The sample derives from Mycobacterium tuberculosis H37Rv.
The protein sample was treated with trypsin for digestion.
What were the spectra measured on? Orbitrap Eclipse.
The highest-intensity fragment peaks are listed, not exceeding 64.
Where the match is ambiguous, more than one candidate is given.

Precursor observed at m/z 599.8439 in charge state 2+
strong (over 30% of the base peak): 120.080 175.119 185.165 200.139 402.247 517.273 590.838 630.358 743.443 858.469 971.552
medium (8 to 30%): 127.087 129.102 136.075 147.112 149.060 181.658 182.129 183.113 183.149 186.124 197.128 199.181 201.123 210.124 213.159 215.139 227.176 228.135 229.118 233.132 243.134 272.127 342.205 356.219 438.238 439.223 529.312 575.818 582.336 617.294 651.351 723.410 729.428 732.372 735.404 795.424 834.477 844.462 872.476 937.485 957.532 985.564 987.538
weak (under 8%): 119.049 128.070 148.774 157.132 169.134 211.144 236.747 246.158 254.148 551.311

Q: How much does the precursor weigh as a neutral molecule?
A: First m/z − 1.00728, then × 2: 1197.673 Da.

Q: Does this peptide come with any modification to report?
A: Modifications to report: none.

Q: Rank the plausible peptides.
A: QVLDLLDQVR
P(correct): 99%
Not ruled out: none

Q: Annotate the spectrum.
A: 175.119: y1+, 185.165: int. VL-CO, 199.181: int. LL-CO, 200.139: a2+, 201.123: int. LD-CO, 210.124: b2-H2O+, 213.159: int. VL, 227.176: int. LL, 228.135: b2+, 229.118: int. LD, 342.205: int. LDL, 402.247: y3+, 438.238: b4-H2O+, 439.223: b4-NH3+, 517.273: y4+, 590.838: precursor-H2O++, 630.358: y5+, 743.443: y6+, 858.469: y7+, 971.552: y8+

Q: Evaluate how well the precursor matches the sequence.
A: Theoretical m/z 599.8431; mass error +1.3 ppm.

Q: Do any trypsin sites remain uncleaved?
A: No, none.

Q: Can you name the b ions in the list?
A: b2.